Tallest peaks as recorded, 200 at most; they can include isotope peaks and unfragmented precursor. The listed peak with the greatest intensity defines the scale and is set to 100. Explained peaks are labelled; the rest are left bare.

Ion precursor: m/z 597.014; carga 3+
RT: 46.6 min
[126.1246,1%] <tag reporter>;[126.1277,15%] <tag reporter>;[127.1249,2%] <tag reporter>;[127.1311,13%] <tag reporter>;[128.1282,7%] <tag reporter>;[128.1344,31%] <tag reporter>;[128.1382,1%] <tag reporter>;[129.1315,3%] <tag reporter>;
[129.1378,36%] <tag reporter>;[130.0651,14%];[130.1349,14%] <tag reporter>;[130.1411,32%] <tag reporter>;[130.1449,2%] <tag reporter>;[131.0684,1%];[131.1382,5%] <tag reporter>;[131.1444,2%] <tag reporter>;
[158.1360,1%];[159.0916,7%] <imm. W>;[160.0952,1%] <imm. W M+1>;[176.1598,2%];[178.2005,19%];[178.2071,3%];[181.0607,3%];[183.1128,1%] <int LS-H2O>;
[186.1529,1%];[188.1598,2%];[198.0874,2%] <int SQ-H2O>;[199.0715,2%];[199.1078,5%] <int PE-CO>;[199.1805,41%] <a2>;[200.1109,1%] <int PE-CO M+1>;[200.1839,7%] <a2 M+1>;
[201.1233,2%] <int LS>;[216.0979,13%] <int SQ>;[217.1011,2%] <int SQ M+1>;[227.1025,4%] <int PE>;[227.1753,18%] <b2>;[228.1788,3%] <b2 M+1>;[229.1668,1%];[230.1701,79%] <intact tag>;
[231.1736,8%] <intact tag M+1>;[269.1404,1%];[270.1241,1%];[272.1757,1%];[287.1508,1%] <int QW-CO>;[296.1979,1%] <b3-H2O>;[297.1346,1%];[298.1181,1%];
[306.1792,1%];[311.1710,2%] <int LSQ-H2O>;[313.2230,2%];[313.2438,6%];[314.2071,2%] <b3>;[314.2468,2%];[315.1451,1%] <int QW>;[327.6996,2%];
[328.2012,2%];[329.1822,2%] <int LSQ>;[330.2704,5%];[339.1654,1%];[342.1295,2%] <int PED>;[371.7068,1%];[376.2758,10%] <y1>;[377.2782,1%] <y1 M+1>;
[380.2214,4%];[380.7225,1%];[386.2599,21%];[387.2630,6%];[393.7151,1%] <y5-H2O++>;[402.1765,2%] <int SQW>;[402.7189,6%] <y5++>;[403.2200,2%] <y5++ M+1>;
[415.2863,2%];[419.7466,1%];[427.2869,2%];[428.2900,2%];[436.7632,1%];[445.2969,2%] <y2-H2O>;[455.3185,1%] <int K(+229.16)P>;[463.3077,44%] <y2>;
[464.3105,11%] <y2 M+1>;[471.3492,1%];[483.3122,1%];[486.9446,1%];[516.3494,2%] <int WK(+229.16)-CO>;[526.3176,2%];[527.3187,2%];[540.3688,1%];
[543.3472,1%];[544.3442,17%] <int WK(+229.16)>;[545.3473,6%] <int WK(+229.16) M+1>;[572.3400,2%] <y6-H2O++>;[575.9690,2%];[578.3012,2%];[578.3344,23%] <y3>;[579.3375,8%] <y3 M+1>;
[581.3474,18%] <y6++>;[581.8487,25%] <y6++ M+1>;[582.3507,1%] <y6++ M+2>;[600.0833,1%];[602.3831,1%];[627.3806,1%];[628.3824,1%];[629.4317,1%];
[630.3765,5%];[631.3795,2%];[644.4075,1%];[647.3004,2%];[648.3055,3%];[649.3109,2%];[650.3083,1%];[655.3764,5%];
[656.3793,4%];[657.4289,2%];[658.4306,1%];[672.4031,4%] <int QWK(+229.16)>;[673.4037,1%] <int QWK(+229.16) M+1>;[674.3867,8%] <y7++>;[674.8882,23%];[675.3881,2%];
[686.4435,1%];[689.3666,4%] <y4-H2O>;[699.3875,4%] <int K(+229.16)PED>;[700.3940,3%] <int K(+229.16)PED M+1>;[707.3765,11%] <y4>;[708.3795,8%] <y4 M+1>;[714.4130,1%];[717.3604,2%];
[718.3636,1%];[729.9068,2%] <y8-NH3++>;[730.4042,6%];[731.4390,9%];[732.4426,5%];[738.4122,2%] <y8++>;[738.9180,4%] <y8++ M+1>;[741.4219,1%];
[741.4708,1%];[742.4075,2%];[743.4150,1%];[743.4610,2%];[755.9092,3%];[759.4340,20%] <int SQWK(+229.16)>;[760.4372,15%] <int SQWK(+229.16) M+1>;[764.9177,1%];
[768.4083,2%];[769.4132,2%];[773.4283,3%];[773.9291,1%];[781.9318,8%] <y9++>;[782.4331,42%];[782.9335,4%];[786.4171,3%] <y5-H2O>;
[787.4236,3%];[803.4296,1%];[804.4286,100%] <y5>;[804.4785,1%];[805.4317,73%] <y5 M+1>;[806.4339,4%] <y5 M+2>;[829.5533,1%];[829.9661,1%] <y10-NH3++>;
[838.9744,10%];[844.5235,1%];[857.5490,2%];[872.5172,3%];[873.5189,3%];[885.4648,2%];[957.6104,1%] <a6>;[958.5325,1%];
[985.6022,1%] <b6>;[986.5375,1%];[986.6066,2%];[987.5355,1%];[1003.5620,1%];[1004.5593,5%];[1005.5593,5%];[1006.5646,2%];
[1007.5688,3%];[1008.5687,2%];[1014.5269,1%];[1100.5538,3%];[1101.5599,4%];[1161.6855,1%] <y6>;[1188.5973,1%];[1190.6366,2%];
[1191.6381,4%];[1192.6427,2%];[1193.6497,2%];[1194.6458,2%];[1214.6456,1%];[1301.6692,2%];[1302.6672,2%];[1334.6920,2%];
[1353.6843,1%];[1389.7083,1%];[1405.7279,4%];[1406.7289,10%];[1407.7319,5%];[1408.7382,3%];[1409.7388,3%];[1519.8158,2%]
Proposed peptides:
  ILSQWK(+229.16)PEDSK(+229.16) (0.99)
Mods: a TMT 6/10/11-plex tag on K6 and a TMT 6/10/11-plex tag on K11; Bond coverage: 9 of 10; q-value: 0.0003; Protein match: Kynurenine/alpha-aminoadipate aminotransferase, mitochondrial (Aadat, Q9WVM8); Organism: Mus musculus; Measured neutral mass: 1788.020 Da; Order not shown by the fragments: none

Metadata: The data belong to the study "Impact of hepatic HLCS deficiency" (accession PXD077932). Taxon: Mus musculus. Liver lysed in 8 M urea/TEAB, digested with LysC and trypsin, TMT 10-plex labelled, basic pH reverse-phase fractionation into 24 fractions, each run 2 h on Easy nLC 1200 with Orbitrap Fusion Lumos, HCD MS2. Conditions of this sample: run type: fraction series; material: liver; genotype: Hlcs floxed; time: 24 h fasted; tmt mix: eGFP-injected control and iCre-injected Hlcs liver knockout; fraction: 8. The protein sample was treated with trypsin for digestion. Spectra were acquired by HCD fragmentation; the instrument was Orbitrap Fusion Lumos.